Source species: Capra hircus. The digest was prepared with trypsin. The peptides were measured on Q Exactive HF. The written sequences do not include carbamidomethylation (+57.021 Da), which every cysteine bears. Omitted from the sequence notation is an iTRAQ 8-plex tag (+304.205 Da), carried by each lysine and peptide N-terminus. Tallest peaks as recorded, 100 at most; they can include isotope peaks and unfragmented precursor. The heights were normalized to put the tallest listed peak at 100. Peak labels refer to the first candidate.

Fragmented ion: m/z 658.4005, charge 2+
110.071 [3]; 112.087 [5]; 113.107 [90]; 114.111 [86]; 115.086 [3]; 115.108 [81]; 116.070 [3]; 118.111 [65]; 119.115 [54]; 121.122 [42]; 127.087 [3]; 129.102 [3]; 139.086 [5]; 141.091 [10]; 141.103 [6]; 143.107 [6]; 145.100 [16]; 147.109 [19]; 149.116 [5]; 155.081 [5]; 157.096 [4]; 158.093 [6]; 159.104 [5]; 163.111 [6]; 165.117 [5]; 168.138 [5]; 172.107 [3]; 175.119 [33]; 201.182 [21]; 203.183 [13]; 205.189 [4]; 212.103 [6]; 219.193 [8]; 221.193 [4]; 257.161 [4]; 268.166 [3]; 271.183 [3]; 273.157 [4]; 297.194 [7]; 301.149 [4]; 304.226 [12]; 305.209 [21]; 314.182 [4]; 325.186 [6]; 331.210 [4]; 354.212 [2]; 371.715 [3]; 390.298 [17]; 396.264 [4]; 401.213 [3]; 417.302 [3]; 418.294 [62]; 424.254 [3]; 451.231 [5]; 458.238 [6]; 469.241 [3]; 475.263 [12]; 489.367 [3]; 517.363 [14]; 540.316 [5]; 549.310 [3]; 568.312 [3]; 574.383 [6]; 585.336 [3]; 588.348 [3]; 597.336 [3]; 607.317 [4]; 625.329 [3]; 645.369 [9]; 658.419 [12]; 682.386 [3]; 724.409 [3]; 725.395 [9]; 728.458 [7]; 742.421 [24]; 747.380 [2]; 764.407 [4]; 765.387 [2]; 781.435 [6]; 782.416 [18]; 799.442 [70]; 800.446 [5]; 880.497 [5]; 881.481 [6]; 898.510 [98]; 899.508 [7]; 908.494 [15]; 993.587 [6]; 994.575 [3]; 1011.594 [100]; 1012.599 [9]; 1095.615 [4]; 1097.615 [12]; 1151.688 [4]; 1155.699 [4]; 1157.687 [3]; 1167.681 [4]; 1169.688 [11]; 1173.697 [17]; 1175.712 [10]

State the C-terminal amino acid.
Arginine (R).

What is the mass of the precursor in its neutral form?
1314.786 Da [(m/z − 1.00728) × 2].

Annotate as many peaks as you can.
175.119 = y(1) +R, 331.210 = y(3) +GV, 475.263 = y(5) +GS, 588.348 = y(6) +L, 645.369 = y(7) +G, 742.421 = y(8) +P, 371.715 = y(8)^2+, 799.442 = y(9) +G, 898.510 = y(10) +V, 418.294 = b(1) +I, 517.363 = b(2) +V, 574.383 = b(3) +G, 728.458 = b(5) +PG, 158.093 = y(1)-17, 257.161 = y(2)-17, 314.182 = y(3)-17, 401.213 = y(4)-17, 458.238 = y(5)-17, 724.409 = y(8)-18, 725.395 = y(8)-17, 781.435 = y(9)-18, 782.416 = y(9)-17, 880.497 = y(10)-18, 881.481 = y(10)-17, 390.298 = a(1), 489.367 = a(2), 127.087 = int. GP-28, 129.102 = int. VG-28, 155.081 = int. GP, 157.096 = int. VG, 212.103 = int. GPG, 268.166 = int. PGL, 301.149 = int. GSGV, 325.186 = int. GPGL, 469.241 = int. PGLGSG, 112.087 = imm. R-17, 113.107 = reporter ion, 114.111 = reporter ion, 115.108 = reporter ion, 118.111 = reporter ion, 119.115 = reporter ion, 121.122 = reporter ion, 800.446 = y(9) iso1, 899.508 = y(10) iso1

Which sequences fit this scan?
IVGPGLGSGVR
Confidence in the match: very high, 99%
Not ruled out: none